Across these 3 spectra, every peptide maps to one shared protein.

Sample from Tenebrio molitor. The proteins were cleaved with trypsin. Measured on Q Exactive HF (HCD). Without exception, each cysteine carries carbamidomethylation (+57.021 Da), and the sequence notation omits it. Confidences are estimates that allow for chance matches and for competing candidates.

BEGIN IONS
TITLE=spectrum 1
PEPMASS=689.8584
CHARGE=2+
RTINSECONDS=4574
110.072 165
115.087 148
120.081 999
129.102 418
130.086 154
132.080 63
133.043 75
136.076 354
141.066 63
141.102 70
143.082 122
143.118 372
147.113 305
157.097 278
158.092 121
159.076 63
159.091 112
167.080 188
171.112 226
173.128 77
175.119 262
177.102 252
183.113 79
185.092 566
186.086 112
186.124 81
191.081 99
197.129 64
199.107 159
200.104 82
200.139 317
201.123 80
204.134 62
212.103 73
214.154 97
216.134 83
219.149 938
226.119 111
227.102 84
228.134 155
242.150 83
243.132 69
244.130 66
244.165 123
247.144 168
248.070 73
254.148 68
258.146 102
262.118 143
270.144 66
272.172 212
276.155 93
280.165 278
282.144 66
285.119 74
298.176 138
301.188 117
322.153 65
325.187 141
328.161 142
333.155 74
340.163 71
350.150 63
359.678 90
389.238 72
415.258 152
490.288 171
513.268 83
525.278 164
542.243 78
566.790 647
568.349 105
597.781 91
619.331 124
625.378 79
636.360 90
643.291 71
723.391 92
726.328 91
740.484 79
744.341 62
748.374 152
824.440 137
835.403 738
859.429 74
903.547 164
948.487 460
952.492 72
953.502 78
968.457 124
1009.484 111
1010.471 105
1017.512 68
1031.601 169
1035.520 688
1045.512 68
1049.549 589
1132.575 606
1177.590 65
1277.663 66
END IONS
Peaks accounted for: 120.081 imm(F) | 129.102 y1-H2O | 130.086 y1-NH3 | 147.113 y1 | 219.149 a2 | 247.144 b2 | 258.146 y2-H2O | 276.155 y2 | 280.165 int. PSI-H2O | 298.176 int. PSI | 389.238 y3 | 490.288 y4 | 566.790 y10++ | 619.331 y5 | 643.291 int. PSISEE | 748.374 y6 | 835.403 y7 | 948.487 y8 | 1017.512 y9-H2O | 1035.520 y9 | 1132.575 y10
Peptide candidates:
1. FVPSISEETLEK | 99%

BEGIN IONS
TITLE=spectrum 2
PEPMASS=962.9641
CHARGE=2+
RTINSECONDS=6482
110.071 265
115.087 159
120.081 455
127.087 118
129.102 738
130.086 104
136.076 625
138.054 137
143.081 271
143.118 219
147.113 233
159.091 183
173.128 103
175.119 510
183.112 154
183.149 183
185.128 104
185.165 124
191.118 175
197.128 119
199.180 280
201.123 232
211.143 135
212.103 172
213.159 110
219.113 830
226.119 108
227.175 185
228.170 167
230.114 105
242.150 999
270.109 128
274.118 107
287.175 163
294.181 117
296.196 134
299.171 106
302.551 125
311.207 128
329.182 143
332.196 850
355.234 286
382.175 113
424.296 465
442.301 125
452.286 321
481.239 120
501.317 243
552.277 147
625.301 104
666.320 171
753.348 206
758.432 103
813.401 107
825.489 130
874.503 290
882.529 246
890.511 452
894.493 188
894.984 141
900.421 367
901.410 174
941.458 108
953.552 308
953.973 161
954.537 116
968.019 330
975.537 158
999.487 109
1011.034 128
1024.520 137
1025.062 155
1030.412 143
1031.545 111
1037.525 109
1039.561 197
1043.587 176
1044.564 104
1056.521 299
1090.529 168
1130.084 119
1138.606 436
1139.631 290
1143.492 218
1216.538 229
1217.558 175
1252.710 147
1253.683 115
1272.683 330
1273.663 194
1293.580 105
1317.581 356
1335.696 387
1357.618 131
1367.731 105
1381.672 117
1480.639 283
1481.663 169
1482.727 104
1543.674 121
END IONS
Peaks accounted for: 120.081 imm(F) | 129.102 y1-H2O | 130.086 y1-NH3 | 136.076 imm(Y) | 147.113 y1 | 191.118 a2 | 219.113 b2 | 332.196 b3 | 481.239 y4 | 552.277 y5 | 666.320 y6 | 753.348 y7 | 900.421 y8 | 999.487 y9 | 1216.538 y11 | 1317.581 y12 | 1480.639 y13
Peptide candidates:
1. AFLIYTCGVFSNAGNYK | 99%

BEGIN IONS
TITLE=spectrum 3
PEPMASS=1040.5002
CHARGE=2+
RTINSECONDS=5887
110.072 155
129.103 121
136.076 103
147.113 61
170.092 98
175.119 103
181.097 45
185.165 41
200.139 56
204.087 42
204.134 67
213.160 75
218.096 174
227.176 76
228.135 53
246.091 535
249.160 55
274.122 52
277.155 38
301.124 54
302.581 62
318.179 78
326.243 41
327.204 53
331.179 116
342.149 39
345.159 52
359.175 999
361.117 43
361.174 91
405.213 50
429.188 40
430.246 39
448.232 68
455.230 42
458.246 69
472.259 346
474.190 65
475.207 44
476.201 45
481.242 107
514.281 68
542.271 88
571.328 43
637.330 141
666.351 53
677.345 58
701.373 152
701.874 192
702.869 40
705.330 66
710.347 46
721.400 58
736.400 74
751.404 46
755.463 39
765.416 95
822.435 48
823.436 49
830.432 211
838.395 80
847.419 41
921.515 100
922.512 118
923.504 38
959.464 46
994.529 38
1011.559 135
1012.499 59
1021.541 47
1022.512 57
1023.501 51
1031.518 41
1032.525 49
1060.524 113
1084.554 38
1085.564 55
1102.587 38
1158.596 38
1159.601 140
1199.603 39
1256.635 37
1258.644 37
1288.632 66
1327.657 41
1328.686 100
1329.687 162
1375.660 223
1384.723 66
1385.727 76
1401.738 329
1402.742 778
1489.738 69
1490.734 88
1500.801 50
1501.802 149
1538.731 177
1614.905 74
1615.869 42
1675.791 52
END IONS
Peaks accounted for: 110.072 imm(H) | 136.076 imm(Y) | 175.119 y1 | 249.160 a2 | 277.155 b2 | 405.213 b3 | 448.232 y3 | 514.281 a4 | 542.271 b4 | 677.345 a5 | 705.330 b5 | 830.432 y6 | 838.395 y13++ | 959.464 y7 | 1060.524 y8 | 1159.601 y9 | 1288.632 y10 | 1375.660 y11 | 1538.731 y12 | 1675.791 y13
Peptide candidates:
1. LYQHYSEVTEPWVSWR | 99%

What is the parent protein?
Dipeptidyl peptidase 3 (GEV33_011931, A0A8J6HBS4).

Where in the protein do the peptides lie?
AFLIYTCGVFSNAGNYK (366-382), FVPSISEETLEK (389-400), LYQHYSEVTEPWVSWR (892-907).

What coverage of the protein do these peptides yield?
45 out of 974 residues (5%).